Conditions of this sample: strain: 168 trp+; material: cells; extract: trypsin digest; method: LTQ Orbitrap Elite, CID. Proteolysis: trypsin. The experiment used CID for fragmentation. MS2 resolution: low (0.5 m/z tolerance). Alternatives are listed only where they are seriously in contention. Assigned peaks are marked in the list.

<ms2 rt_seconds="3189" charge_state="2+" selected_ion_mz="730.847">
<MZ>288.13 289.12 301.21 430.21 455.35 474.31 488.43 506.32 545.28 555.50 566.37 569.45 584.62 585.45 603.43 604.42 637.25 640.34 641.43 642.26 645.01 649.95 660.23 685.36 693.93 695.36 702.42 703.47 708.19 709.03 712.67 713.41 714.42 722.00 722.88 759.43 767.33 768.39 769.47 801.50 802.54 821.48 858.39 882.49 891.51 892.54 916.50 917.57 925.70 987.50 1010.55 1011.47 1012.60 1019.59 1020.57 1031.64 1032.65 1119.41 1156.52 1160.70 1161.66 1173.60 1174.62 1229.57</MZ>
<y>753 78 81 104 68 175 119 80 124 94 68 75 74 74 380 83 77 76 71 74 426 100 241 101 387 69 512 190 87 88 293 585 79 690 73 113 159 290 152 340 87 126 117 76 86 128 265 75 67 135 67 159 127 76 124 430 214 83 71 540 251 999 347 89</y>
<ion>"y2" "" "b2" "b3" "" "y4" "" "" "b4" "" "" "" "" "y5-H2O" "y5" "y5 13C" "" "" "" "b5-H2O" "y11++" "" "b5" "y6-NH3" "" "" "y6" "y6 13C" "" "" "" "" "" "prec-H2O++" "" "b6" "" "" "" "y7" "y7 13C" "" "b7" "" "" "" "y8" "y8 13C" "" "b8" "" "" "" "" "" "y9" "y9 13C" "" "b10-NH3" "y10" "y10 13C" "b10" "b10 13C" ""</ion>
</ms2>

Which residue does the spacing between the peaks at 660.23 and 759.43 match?
The gap comes to 99.20. The residue that fits is valine (V), residue mass 99.07.

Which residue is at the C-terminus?
Arginine (R).

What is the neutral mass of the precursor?
1459.679 Da, calculated as (m/z − 1.00728) × 2.

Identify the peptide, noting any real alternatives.
[Carbamidomethyl]-DKEDDVVEADIR (85%); alternatively none of these (15%)